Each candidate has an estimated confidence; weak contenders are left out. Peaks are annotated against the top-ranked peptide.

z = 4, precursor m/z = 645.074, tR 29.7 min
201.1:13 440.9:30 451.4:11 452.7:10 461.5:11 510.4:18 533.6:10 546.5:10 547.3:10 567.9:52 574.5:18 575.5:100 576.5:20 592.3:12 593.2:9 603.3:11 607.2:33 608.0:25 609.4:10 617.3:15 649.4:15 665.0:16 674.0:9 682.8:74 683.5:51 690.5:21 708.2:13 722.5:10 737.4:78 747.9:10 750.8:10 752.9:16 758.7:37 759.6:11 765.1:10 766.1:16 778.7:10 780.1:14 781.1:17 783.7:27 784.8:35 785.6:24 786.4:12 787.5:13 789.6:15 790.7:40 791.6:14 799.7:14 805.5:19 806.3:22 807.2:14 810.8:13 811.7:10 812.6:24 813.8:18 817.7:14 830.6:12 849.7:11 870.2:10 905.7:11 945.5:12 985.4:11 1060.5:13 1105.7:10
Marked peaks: 440.9: y4++, 665.0: y8++, 722.5: y9++, 780.1: y10++, 592.3: b3, 649.4: b4, 510.4: b7++, 567.9: b8++, 682.8: b10++, 784.8: b12++, 849.7: b13++, 674.0: b10-H2O++, 451.4: a2, 607.2: y2 or y7++
ID: (+304.21)-SSLGVRDDDDM(+15.99)GEC(+57.02)LK(+304.21)R
Est. probability: 0.99
PTMs: an iTRAQ 8-plex tag on the N-terminus, oxidation on M11, carbamidomethylation on C14 and an iTRAQ 8-plex tag on K16; Molecular formula: C90[13C]14H177N31[15N]2O38S2; Matched intensity: 26%; Cleavages seen: 8 of 16; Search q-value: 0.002; Residues whose order the peaks leave open: S1-L3, V5-D7, M11-G12, C14-R17

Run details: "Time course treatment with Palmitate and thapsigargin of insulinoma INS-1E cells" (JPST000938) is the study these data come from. The analysed material came from Rattus rattus. The sample: material: INS-1E insulinoma cells; strain: INS-1E. Protease used: trypsin. Setup: LTQ Orbitrap Velos, CID. Fragment masses are of low resolution, good to about 0.5 m/z.